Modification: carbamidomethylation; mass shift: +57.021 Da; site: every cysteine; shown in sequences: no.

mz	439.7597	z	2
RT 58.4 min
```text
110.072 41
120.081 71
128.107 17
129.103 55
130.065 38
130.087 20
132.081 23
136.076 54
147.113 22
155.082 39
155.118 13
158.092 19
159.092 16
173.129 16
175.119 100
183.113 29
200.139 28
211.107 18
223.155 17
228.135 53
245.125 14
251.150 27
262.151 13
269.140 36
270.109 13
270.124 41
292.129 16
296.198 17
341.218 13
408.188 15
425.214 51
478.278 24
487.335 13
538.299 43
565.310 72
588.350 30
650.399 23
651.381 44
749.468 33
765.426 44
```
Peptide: INLIYSR
How sure: 0.99
Not ruled out: none
Modifications: none
Calculated mass: 877.5022 Da
Bond coverage: 6 of 6
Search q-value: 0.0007
Protein: Delta(3,5)-Delta(2,4)-dienoyl-CoA isomerase, mitochondrial (Ech1, O35459)
Protein's organism: Mus musculus
Neutral mass: 877.505 Da
Peak identities:
175.12  y1
136.08  Y immonium
228.14  b2
425.21  y3
765.43  y6
651.38  y5
538.30  y4
200.14  a2
158.09  y1-NH3
211.11  b2-NH3
408.19  y3-NH3
245.13  y2-NH3
262.15  y2
341.22  b3

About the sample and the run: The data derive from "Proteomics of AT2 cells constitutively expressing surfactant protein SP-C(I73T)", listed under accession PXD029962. Sample: Mus musculus. Sample details: strain: C57BL/6J; material: isolated lung alveolar type 2 cells; genotype: Sftpc I73T knock-in (I73T/CreERT). Protease for the digest: trypsin. For these measurements the instrument was Q Exactive HF and fragmentation was done by HCD.